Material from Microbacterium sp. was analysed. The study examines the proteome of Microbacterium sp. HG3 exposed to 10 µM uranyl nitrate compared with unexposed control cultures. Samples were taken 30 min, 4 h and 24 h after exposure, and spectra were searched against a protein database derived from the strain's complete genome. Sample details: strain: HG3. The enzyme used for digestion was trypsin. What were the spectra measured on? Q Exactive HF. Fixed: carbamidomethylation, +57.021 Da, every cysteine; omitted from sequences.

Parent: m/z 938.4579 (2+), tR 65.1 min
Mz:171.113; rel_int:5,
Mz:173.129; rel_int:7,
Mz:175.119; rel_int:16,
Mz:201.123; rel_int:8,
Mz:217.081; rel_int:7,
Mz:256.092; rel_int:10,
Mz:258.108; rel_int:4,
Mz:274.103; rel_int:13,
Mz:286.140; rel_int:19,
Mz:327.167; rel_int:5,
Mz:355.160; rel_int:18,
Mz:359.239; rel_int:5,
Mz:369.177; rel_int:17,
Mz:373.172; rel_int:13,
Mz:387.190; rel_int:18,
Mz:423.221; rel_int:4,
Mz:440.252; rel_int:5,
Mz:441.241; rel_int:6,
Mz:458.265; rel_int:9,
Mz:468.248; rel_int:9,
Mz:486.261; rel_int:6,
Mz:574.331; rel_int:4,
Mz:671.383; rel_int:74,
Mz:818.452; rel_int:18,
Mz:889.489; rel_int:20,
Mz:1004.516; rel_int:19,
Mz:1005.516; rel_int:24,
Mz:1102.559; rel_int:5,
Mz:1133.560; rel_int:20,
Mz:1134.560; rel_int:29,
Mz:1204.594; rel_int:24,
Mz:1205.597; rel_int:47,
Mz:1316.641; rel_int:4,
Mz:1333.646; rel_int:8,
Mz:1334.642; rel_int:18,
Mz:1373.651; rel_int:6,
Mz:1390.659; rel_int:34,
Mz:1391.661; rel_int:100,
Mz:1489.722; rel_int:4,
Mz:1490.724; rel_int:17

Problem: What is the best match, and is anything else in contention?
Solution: IGDTVGEAEDAFPGGTAIR 0.99

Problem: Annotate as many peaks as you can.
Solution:
171.11: b2
173.13: internal TV-CO
175.12: y1
201.12: internal TV
217.08: internal DT
256.09: internal GDT-H2O
258.11: internal GEA
274.10: internal GDT
286.14: b3
359.24: y3
369.18: b4-H2O
373.17: internal GDTV
387.19: b4
468.25: b5-H2O
486.26: b5
574.33: y6
671.38: y7
818.45: y8
889.49: y9
1004.52: y10
1133.56: y11
1204.59: y12
1333.65: y13
1390.66: y14
1489.72: y15

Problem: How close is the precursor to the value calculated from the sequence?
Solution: The calculated m/z equals 938.4578; accordingly, the error equals +0.1 ppm.

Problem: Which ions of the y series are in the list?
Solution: y1, y3, y6, y7, y8, y9, y10, y11, y12, y13, y14 and y15.

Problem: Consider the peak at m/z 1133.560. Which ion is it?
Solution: That's y11 at m/z 1133.560, in other words the last 11 residues (EDAFPGGTAIR), charge 1+.